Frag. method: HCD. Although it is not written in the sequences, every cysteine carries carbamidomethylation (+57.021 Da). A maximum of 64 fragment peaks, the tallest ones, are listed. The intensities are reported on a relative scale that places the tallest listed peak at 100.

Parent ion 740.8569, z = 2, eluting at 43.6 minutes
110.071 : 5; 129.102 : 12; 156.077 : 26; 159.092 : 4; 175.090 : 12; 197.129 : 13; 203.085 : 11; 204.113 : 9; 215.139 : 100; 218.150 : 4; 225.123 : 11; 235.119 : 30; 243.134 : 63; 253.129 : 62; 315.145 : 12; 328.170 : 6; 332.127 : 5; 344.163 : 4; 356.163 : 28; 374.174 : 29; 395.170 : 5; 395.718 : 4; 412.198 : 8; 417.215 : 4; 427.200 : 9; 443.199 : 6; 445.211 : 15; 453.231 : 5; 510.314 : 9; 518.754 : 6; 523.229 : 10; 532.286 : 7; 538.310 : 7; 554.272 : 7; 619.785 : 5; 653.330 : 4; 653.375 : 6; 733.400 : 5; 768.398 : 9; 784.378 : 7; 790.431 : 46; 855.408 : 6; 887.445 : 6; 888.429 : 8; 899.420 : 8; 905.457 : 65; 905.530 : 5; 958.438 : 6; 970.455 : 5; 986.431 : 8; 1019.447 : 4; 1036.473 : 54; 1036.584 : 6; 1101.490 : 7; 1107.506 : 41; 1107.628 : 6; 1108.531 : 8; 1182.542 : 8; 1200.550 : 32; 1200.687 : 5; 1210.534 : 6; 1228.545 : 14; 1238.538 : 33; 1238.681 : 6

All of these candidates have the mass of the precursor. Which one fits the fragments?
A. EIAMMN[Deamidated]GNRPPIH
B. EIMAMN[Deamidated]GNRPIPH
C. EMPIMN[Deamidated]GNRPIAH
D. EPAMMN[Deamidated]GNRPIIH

Option B.

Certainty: 99%
Identified fragments: Imm-H (110.071), y1 (156.077), MA-CO internal (175.090), MA internal (203.085), a2 (215.139), b2-H2O (225.123), y2-H2O (235.119), b2 (243.134), y2 (253.129), GNR internal (328.170), b3-H2O (356.163), b3 (374.174), y7^2 (395.718), a4 (417.215), b4-H2O (427.200), N[Deamidated]GNR internal (443.199), b4 (445.211), y8^2 (453.231), y9^2 (518.754), y10^2 (554.272), y11^2 (619.785), y7 (790.431), y8-NH3 (888.429), y8 (905.457)